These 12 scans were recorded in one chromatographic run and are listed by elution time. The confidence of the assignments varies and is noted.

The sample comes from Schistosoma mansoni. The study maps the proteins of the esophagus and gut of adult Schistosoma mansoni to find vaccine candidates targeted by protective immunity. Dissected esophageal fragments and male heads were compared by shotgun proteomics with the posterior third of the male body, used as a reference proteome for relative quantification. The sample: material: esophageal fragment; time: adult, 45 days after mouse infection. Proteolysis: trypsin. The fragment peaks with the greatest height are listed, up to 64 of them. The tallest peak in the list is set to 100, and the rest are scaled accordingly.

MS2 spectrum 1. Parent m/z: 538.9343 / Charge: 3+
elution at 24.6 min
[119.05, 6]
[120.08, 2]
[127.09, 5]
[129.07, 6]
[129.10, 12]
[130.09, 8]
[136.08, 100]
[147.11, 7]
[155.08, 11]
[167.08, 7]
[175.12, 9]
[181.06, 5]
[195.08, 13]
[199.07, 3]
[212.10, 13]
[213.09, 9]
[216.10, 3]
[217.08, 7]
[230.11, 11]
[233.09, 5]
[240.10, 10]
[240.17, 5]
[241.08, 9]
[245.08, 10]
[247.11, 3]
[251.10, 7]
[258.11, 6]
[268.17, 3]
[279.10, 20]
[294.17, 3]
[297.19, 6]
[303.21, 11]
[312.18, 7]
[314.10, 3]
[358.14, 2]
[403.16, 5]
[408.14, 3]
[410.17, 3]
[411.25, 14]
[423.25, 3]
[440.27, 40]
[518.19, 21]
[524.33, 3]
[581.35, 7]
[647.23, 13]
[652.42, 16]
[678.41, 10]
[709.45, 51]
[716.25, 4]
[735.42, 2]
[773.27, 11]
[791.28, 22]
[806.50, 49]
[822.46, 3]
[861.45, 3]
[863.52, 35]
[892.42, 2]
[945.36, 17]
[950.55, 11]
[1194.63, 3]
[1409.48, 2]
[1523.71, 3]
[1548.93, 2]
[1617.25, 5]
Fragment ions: {"y1": 147.11, "y2": 303.21, "y3": 440.27, "y5": 652.42, "y6": 709.45, "y7": 806.50, "y8": 863.52, "y9": 950.55, "y11": 1194.63, "b2": 258.11, "y1-18": 129.10, "y1-17": 130.09, "y3-17": 423.25, "b2-18": 240.10, "b2-17": 241.08, "b3-18": 403.16, "b4-18": 518.19, "b5-18": 647.23, "b7-18": 791.28, "b9-18": 945.36, "a2": 230.11, "internal-GP-28": 127.09, "internal-GP": 155.08, "internal-ES-18": 199.07, "internal-GPG": 212.10, "internal-ES": 217.08, "internal-DE": 245.08, "internal-YD-28": 251.10, "internal-PGI": 268.17, "internal-YD": 279.10, "internal-HR": 294.17, "internal-EYD": 408.14, "immonium Y": 136.08}
Call: QEYDESGPGIVHRK (secure)
Chemical formula: C69H107N21O24
Observed mass: 1613.781 Da
Residues the ladder does not order: Q1-E2, D4-E5, I10-V11

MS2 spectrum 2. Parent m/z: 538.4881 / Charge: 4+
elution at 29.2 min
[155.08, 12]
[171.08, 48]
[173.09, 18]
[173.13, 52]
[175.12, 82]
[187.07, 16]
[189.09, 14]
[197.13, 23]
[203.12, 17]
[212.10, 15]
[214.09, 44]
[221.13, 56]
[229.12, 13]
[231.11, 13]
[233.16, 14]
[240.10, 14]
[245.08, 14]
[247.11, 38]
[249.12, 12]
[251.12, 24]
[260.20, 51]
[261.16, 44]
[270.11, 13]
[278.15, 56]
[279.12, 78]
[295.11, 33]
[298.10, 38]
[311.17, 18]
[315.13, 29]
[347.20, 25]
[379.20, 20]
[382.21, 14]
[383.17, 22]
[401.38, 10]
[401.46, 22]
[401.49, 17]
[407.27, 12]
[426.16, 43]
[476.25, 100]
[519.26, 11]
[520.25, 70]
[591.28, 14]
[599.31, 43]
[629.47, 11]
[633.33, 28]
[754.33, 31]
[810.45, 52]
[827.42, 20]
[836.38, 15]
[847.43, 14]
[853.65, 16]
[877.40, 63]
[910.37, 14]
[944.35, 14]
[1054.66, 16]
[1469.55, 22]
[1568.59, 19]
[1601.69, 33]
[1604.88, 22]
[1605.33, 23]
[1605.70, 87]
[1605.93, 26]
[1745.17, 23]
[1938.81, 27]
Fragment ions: {"y1": 175.12, "y3": 347.20, "y4": 476.25, "y5": 591.28, "y6": 754.33, "a2": 189.09}
Call: ESTFM(ox)AEDADRKYDEATR (probable)
Chemical formula: C88H135N25O36S
Observed mass: 2149.923 Da
Residues the ladder does not order: E1-K12, A16-T17

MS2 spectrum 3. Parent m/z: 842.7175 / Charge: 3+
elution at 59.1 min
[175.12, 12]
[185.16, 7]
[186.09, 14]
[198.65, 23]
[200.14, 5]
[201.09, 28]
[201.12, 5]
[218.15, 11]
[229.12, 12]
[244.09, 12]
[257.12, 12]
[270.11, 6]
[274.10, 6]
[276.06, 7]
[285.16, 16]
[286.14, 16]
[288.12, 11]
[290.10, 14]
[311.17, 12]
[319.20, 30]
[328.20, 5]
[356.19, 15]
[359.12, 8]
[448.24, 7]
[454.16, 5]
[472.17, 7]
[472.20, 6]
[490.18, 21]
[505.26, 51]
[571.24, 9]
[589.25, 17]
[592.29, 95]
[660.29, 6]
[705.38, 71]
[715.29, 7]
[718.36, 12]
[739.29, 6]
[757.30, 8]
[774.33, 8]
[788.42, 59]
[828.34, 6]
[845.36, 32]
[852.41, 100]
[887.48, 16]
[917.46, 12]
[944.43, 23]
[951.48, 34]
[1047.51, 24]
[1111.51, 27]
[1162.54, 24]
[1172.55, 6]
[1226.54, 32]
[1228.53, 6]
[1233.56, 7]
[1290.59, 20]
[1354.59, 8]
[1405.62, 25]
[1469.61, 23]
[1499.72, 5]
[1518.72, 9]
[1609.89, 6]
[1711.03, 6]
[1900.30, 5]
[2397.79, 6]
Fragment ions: {"y2": 218.15, "y3": 319.20, "y4": 448.24, "y5": 505.26, "y6": 592.29, "y7": 705.38, "y8": 852.41, "y9": 951.48, "y10": 1111.51, "y11": 1226.54, "y13": 1354.59, "y14": 1469.61, "b2": 201.09, "b3": 288.12, "b5": 490.18, "b6": 589.25, "b7": 660.29, "b8": 774.33, "b9": 845.36, "b10": 944.43, "b12": 1172.55, "y2-18": 200.14, "y2-17": 201.12, "y8-64": 788.42, "y9-64": 887.48, "y11-64": 1162.54, "y13-64": 1290.59, "y14-64": 1405.62, "y15-64": 1518.72, "b3-18": 270.11, "b5-18": 472.17, "b6-18": 571.24, "b8-17": 757.30, "b9-17": 828.34, "internal-AN": 186.09, "internal-LD": 229.12, "internal-DGA": 244.09, "internal-ANA": 257.12, "internal-SGE": 274.10, "internal-DC(cam)": 276.06, "internal-VAN": 285.16, "internal-DVA": 286.14, "internal-SSD": 290.10, "internal-VANA": 356.19, "internal-DGAD": 359.12}
Call: AESSDVANAVLDGADC(cam)VM(ox)LSGETAK (secure)
Chemical formula: C101H168N28O43S2
Protein: Pyruvate kinase (A0A3Q0KH21)
Observed mass: 2525.131 Da
Residues the ladder does not order: A1-E2, S4-D5, G13-A14, A24-K25

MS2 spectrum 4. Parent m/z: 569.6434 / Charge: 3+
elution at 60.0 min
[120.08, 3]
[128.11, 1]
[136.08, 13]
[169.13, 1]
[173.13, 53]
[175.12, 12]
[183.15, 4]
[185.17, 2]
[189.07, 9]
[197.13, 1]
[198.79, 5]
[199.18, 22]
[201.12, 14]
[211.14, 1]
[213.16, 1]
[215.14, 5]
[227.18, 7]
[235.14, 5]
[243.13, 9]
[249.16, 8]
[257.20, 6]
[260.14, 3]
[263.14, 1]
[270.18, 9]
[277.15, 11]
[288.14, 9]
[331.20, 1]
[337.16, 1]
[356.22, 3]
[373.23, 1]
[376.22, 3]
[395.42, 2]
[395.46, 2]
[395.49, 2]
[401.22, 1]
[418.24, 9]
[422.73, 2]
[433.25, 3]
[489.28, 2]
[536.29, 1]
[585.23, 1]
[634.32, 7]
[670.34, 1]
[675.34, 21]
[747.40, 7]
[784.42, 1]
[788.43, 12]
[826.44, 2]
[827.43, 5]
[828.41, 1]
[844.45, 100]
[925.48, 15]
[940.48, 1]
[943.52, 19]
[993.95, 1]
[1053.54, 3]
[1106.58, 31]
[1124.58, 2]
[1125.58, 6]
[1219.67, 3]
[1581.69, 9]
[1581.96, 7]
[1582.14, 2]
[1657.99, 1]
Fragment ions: {"y1": 175.12, "y3": 418.24, "y5": 634.32, "y6": 747.40, "y7": 844.45, "y7^2": 422.73, "y8": 943.52, "y9": 1106.58, "y10": 1219.67, "b2": 201.12, "y7-18": 826.44, "y7-17": 827.43, "a2": 173.13, "internal-VP-28": 169.13, "internal-PL-28": 183.15, "internal-VI-28": 185.17, "internal-MG": 189.07, "internal-VP": 197.13, "internal-PL": 211.14, "internal-VI": 213.16, "internal-LT": 215.14, "internal-YV-28": 235.14, "internal-IY-28": 249.16, "internal-YV": 263.14, "internal-GVI": 270.18, "internal-IY": 277.15, "internal-MGV": 288.14, "internal-VIY": 376.22, "internal-LMGV": 401.22, "internal-GVIY": 433.25, "internal-PLTDKD": 670.34, "immonium Y": 136.08}
Call: SLMGVIYVPLTDKDR (secure)
Chemical formula: C76H127N19O23S
Observed mass: 1705.908 Da
Residues the ladder does not order: S1-L2, M3-V5, T11-D12, K13-D14
Probably mixed in: LILEIAQHLGENTVR, 3+, precursor 569.32. Ions: b2 227.18, y4 489.28, y6 675.34, y7 788.43, y8 925.48, y9 1053.54, y10 1124.58

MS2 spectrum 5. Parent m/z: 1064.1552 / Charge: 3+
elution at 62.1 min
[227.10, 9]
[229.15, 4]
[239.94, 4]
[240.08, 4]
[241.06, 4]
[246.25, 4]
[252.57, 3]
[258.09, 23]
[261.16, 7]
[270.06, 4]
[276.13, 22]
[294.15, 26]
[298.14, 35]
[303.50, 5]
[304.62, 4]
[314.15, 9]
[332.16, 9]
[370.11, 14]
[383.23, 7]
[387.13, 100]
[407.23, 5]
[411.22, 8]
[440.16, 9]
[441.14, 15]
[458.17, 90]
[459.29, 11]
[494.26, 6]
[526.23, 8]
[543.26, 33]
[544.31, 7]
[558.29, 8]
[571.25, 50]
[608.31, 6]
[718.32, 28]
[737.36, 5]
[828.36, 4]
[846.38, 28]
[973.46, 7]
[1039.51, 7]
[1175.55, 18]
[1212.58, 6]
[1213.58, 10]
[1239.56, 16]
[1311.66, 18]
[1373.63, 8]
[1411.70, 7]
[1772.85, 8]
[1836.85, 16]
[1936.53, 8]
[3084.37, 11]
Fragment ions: {"y2": 294.15, "y3": 407.23, "y4": 494.26, "y5": 608.31, "y8": 973.46, "y10": 1239.56, "b2": 258.09, "b3": 387.13, "b4": 458.17, "b5": 571.25, "b6": 718.32, "b7": 846.38, "y2-18": 276.13, "y5-64": 544.31, "y17-64": 1836.85, "b2-18": 240.08, "b4-18": 440.16, "b7-18": 828.36, "a5": 543.26, "internal-PE": 227.10, "internal-LF": 261.16, "internal-PEA": 298.14, "internal-PSF-18": 314.15, "internal-PSF": 332.16, "internal-PEAL": 411.22, "internal-PEALF": 558.29}
Call: C(cam)PEALFQPSFLGM(ox)EASGIHETTYNSIM(ox)K (probable)
Chemical formula: C139H212N34O46S3
Observed mass: 3189.444 Da
Residues the ladder does not order: C1-P2, P8-I18, H19-E20, T21-Y23, M27-K28

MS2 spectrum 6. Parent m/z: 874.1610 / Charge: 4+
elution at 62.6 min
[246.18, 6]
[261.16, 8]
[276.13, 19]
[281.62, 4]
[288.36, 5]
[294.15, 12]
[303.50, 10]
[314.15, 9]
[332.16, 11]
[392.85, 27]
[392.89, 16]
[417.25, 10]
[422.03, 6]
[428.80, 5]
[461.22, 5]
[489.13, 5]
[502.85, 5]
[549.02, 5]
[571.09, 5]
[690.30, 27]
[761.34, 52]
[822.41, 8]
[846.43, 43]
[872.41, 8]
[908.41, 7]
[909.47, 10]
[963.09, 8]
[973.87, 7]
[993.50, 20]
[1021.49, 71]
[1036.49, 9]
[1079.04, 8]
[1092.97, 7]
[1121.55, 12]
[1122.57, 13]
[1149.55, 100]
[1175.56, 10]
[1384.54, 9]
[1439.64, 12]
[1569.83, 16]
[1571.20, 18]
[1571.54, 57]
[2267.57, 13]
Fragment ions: {"y2": 294.15, "y7": 872.41, "b5": 690.30, "b6": 761.34, "b8": 1021.49, "b9": 1149.55, "y2-18": 276.13, "y8-64": 909.47, "y10-64": 1175.56, "a8": 993.50, "a9": 1121.55, "internal-PSF-18": 314.15, "internal-PSF": 332.16}
Call: FRC(cam)PEALFQPSFLGM(ox)EASGIHETTYNSIM(ox)K (uncertain)
Observed mass: 3492.615 Da

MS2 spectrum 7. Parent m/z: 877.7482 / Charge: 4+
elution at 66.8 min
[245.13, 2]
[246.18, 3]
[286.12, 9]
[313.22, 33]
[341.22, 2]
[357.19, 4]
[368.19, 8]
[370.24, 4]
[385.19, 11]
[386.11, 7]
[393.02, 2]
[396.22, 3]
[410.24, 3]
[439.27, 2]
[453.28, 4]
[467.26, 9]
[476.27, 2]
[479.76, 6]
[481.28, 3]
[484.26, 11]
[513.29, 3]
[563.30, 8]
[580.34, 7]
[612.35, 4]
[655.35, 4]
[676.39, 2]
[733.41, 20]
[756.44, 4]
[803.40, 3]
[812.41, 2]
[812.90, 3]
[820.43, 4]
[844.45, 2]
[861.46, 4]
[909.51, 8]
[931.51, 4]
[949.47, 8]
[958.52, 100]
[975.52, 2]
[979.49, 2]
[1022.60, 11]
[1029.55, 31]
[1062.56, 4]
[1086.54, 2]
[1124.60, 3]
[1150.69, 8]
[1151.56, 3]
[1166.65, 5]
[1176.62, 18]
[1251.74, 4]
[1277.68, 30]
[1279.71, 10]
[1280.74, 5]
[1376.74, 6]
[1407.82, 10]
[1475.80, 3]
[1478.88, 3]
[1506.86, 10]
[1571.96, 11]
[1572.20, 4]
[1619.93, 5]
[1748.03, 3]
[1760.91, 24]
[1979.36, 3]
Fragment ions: {"y2": 246.18, "y4": 476.27, "y5": 563.30, "y6": 676.39, "y7": 733.41, "y8": 861.46, "y9": 958.52, "y9^2": 479.76, "y10": 1029.55, "y11": 1176.62, "y12": 1277.68, "y13": 1376.74, "y14": 1475.80, "y17": 1760.91, "b4": 341.22, "b16": 1506.86, "b17": 1619.93, "b18": 1748.03, "y8-17": 844.45, "b6-18": 481.28, "b7-18": 580.34, "a4": 313.22, "internal-PGM": 286.12, "internal-PGMV": 385.19, "internal-PQGL": 396.22, "internal-PGMVV": 484.26}
Call: IGGIGTVPVGRVETGIIKPGMVVTFAPQGLSTEVK (probable)
Chemical formula: C158H267N41O46S
Protein: Elongation factor 1-alpha (G4VAD2)
Observed mass: 3506.964 Da
Residues the ladder does not order: I1-I4, G5-I16, P19-M21, T32-E33, V34-K35

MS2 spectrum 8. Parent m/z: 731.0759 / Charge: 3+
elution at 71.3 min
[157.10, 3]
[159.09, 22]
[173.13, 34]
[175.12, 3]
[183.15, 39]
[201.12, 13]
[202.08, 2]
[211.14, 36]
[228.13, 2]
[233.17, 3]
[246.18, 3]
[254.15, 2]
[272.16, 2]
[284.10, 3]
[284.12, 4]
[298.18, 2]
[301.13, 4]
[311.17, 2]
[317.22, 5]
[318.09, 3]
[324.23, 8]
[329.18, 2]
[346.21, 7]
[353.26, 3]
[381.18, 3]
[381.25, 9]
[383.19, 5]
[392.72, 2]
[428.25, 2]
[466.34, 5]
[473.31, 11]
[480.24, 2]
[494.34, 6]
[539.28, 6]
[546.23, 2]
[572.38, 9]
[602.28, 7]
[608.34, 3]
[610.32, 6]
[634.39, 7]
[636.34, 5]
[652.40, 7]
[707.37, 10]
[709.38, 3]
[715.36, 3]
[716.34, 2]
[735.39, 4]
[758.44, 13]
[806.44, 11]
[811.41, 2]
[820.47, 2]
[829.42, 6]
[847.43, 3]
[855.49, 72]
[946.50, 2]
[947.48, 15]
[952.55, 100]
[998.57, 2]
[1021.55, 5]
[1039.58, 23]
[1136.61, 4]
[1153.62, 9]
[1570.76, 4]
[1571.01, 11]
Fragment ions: {"y2": 246.18, "y3": 317.22, "y5": 473.31, "y6": 572.38, "y8": 758.44, "y9": 855.49, "y9^2": 428.25, "y10": 952.55, "y11": 1039.58, "y12": 1153.62, "b2": 201.12, "b3": 298.18, "a2": 173.13, "internal-VG": 157.10, "internal-IP-28": 183.15, "internal-NS": 202.08, "internal-IP": 211.14, "internal-GLG": 228.13, "internal-LGT-18": 254.15, "internal-LGT": 272.16, "internal-PGE": 284.12, "internal-WN": 301.13, "internal-IPI": 324.23, "internal-GLGT": 329.18, "internal-PPGE": 381.18, "internal-PIIG": 381.25, "internal-PGEV": 383.19, "internal-PPGEV": 480.24, "internal-PIIGL": 494.34, "internal-PGEVGV": 539.28, "immonium W": 159.09}
Call: SIPIIGLGTWNSPPGEVGVAVK (secure)
Chemical formula: C101H163N25O29
Protein: Aldo-keto reductase, putative (G4LXS0)
Observed mass: 2190.206 Da
Residues the ladder does not order: S1-I2, I4-W10, G15-E16, G18-V19, V21-K22

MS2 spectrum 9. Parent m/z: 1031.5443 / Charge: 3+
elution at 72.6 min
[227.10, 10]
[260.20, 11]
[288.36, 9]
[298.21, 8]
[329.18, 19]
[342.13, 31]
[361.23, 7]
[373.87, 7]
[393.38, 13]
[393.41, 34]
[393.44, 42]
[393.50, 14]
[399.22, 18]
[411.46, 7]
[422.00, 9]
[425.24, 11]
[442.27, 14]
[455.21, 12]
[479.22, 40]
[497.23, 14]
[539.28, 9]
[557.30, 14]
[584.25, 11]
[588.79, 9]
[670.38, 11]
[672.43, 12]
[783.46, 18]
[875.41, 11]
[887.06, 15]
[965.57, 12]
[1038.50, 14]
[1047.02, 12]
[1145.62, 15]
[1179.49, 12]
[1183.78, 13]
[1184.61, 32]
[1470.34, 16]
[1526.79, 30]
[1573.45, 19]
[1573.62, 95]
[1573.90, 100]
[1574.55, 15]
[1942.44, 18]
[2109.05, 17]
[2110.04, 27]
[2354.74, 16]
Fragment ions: {"y2": 260.20, "y6": 672.43, "y10": 1184.61, "y13": 1526.79, "y18": 2110.04, "b3": 329.18, "b4": 442.27, "b5": 557.30, "b6": 670.38, "b7": 783.46, "y18-17^2": 1047.02, "b4-17": 425.24, "b5-18": 539.28, "b9-18": 965.57, "internal-PED": 342.13, "internal-PEDL": 455.21, "internal-PEDLE": 584.25}
Call: AKELDLITVPEDLETQLNC(cam)HTGLLEIK (probable)
Chemical formula: C135H226N34O46S
Protein: TGc domain-containing protein (A0A5K4F232)
Observed mass: 3091.611 Da
Residues the ladder does not order: A1-E3, T8-V9, P10-E14, T15-L17, N18-T21, G22-E25, I26-K27

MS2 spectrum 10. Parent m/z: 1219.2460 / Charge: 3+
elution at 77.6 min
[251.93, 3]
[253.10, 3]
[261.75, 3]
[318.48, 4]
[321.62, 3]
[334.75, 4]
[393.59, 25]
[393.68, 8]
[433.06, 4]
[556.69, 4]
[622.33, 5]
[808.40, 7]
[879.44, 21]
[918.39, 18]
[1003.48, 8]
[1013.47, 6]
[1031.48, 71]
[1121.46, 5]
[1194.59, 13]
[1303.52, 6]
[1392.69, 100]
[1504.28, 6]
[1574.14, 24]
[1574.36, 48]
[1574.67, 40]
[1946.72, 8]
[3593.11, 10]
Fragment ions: {"y5": 622.33, "y6": 808.40, "y7": 879.44, "y10": 1194.59, "y12": 1392.69, "b9": 918.39, "b10": 1031.48, "b10-18": 1013.47, "a10": 1003.48}
Call: HSDTGISGYIPSNYVC(cam)LNDGLPTSLDAWYNIGR (uncertain)
Observed mass: 3654.716 Da

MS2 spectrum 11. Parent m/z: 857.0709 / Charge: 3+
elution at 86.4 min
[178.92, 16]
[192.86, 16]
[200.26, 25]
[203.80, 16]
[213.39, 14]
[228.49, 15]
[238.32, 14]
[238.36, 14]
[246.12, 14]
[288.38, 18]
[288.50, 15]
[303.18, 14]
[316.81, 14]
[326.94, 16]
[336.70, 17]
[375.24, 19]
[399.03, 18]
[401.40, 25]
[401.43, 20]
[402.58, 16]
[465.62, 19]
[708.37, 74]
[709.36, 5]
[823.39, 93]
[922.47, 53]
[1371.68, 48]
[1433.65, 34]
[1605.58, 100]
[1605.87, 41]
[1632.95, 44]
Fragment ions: {"y3": 375.24, "y6": 708.37, "y7": 823.39, "y8": 922.47}
Call: YTDLNYIGEGAYGMVVDAFDTVR (uncertain)
Observed mass: 2568.191 Da

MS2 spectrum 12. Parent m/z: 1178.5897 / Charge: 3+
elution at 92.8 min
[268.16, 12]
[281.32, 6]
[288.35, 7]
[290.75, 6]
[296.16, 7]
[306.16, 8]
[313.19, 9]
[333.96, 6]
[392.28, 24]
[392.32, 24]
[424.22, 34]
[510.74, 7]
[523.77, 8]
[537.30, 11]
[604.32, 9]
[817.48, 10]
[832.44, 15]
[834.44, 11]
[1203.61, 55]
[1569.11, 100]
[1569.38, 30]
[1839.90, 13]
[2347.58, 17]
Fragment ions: {"y2": 306.16, "y5": 604.32, "y7": 832.44, "y11": 1203.61, "b3": 296.16, "b4": 424.22, "b5": 537.30, "a3": 268.16, "internal-LAQ": 313.19}
Call: (pyro)-QLAQIDGTLNTIDSHIEALENAGTNVEVLNAMR (uncertain)
Observed mass: 3532.747 Da